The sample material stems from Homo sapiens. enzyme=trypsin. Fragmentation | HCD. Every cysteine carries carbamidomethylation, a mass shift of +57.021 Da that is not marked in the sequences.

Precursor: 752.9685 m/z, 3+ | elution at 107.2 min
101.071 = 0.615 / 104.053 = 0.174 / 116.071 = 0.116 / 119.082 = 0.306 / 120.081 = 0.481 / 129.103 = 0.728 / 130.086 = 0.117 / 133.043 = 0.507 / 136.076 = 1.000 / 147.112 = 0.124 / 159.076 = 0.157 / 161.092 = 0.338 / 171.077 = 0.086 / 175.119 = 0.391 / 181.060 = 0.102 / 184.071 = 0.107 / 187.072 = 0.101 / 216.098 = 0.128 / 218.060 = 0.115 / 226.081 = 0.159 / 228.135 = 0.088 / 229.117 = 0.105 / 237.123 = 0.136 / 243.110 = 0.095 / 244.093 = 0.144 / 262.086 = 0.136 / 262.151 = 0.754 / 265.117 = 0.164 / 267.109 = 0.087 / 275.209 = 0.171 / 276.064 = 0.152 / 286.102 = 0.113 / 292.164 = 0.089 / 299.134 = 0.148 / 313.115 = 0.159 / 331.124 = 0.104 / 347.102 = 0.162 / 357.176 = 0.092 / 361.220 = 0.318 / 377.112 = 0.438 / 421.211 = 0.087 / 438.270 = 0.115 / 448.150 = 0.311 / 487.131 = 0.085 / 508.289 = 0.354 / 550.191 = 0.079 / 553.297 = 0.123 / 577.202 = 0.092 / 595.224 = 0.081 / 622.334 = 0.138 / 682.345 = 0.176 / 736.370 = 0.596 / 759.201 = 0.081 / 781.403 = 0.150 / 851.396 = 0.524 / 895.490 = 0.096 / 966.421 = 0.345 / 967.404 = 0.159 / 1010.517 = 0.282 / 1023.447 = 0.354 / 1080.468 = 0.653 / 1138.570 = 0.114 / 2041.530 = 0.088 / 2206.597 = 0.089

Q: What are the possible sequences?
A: TCDAFTYTGCGGN(deam)DNNFVSR - confident

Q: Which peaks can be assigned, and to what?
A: immonium F (120.081) | immonium C(cam) (133.043) | immonium Y (136.076) | int TG (159.076) | y1 (175.119) | int DA (187.072) | int GC (218.060) | int TY-CO (237.123) | b2 (262.086) | y2 (262.151) | int TY (265.117) | int CD (276.064) | int CDA (347.102) | y3 (361.220) | b3 (377.112) | b4 (448.150) | y4 (508.289) | b5-H2O (577.202) | b5 (595.224) | y5 (622.334) | y6 (736.370) | y7 (851.396) | y8 (966.421) | y9 (1023.447) | y10 (1080.468)